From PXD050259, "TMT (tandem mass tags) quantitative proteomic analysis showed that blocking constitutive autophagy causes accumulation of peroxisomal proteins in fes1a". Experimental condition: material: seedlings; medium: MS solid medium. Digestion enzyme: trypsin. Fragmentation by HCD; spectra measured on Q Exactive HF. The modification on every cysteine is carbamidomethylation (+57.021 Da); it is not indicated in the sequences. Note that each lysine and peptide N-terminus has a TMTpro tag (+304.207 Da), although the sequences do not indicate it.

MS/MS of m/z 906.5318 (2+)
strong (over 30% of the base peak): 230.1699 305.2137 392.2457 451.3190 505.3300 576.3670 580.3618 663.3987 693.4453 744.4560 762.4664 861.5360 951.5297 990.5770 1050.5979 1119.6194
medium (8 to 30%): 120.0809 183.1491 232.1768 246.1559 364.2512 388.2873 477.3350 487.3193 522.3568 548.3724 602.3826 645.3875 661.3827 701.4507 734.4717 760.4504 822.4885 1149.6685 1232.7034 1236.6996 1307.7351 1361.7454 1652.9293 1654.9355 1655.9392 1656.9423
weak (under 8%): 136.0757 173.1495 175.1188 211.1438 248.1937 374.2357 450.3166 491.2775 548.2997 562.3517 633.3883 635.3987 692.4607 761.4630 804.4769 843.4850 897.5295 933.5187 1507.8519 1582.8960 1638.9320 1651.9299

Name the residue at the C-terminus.
Lysine [K].

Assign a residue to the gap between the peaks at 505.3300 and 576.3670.
The separation is 71.0370, consistent with alanine (A) at residue mass 71.0371.

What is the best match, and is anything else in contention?
SLASVVEELEK
Confidence: high

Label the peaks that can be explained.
{"305.2137": "cleaved tag", "364.2512": "a1", "392.2457": "b1", "451.3190": "y1", "477.3350": "a2", "487.3193": "b2-H2O", "505.3300": "b2", "548.3724": "a3", "562.3517": "y2-H2O", "576.3670": "b3", "580.3618": "y2", "645.3875": "b4-H2O", "663.3987": "b4", "693.4453": "y3", "734.4717": "a5", "744.4560": "b5-H2O", "762.4664": "b5", "804.4769": "y4-H2O", "822.4885": "y4", "861.5360": "b6", "897.5295": "prec-H2O²⁺", "933.5187": "y5-H2O", "951.5297": "y5", "990.5770": "b7", "1050.5979": "y6", "1119.6194": "b8", "1149.6685": "y7", "1232.7034": "b9", "1236.6996": "y8", "1307.7351": "y9", "1361.7454": "b10"}
Likely also present: ADGLVTLTPSQDQEASSEVLPINFDGLAK, charge 4, m/z 906.74; its peaks: b2 491.2775, y2 522.3568, b3 548.2997, b4 661.3827, y4 692.4607, b5 760.4504